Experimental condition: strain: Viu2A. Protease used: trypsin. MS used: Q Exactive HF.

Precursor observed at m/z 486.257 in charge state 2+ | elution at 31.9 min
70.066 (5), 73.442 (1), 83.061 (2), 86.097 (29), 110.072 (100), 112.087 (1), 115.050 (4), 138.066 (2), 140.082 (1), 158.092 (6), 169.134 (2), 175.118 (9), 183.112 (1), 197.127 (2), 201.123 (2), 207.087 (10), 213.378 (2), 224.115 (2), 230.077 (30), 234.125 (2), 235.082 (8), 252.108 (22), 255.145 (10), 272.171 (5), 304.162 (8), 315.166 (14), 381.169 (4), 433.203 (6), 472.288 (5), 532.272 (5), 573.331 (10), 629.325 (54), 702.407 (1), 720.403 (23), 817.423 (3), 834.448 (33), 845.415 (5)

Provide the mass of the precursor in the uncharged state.
It comes to 970.499 Da, via (m/z − 1.00728) × 2.

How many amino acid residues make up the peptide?
It contains 8 residues.

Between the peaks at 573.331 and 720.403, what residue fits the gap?
Gap 147.072: phenylalanine (F), residue mass 147.068.

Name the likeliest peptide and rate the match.
HNFTSIPR (firm, 99%)

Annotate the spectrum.
175.118 y(1), 272.171 y(2), 472.288 y(4), 573.331 y(5), 720.403 y(6), 834.448 y(7), 252.108 b(2), 158.092 y(1)-NH3, 255.145 y(2)-NH3, 817.423 y(7)-NH3, 235.082 b(2)-NH3, 381.169 b(3)-H2O, 224.115 a(2), 183.112 internal SI-H2O, 201.123 internal SI, 70.066 imm(P), 86.097 imm(L/I), 110.072 imm(H), 112.087 imm(R-NH3)
Looks chimeric with: GGDLPVEER (2+), giving 115.050 b(2), 230.077 b(3), 304.162 y(2), 433.203 y(3), 532.272 y(4), 629.325 y(5)